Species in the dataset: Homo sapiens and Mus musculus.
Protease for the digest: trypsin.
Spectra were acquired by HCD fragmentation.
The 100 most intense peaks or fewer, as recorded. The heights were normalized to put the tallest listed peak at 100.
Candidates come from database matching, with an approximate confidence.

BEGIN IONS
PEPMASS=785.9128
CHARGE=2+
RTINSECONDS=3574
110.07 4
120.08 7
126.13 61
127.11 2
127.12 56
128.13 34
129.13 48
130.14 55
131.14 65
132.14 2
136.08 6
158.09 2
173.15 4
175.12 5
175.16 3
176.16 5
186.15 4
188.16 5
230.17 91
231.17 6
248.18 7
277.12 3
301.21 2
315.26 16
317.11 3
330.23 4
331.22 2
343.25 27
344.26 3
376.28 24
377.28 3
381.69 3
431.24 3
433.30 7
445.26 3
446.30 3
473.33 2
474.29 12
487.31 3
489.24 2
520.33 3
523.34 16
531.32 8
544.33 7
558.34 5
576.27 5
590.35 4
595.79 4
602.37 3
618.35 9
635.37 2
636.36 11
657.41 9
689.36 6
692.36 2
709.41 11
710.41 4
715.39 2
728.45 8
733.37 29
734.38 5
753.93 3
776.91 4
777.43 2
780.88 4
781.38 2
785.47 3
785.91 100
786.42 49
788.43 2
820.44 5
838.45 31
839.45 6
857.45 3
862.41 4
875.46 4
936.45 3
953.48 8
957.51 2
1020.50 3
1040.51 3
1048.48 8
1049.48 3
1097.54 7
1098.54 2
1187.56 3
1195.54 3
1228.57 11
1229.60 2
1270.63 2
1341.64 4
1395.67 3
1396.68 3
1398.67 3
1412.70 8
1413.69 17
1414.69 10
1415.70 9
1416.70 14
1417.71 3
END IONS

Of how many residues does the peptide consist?
10 residues.

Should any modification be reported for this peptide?
Yes; a TMT 6/10/11-plex tag on the N-terminus, deamidation on N5 and a TMT 6/10/11-plex tag on K10.

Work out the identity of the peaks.
120.08: F immonium, 126.13: tag reporter, 127.12: tag reporter, 128.13: tag reporter, 129.13: tag reporter, 130.14: tag reporter, 131.14: tag reporter, 132.14: tag reporter isotope, 230.17: intact tag, 231.17: intact tag isotope, 277.12: internal EF, 315.26: a1, 343.25: b1, 344.26: b1 isotope, 376.28: y1, 377.28: y1 isotope, 446.30: a2, 474.29: b2, 523.34: y2, 531.32: b3, 590.35: a4, 618.35: b4, 709.41: y4, 710.41: y4 isotope, 733.37: b5, 734.38: b5 isotope, 776.91: p-H2O++, 785.91: p++, 786.42: p++ isotope, 820.44: y5-H2O, 838.45: y5, 839.45: y5 isotope, 862.41: b6, 936.45: y6-NH3, 953.48: y6, 1040.51: y7, 1048.48: b8, 1049.48: b8 isotope, 1097.54: y8, 1098.54: y8 isotope, 1195.54: b9, 1228.57: y9

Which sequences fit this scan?
[+229.1629]-LMGSN[+0.9840]EGEFK[+229.1629]
How sure: near certain
Also possible: none in contention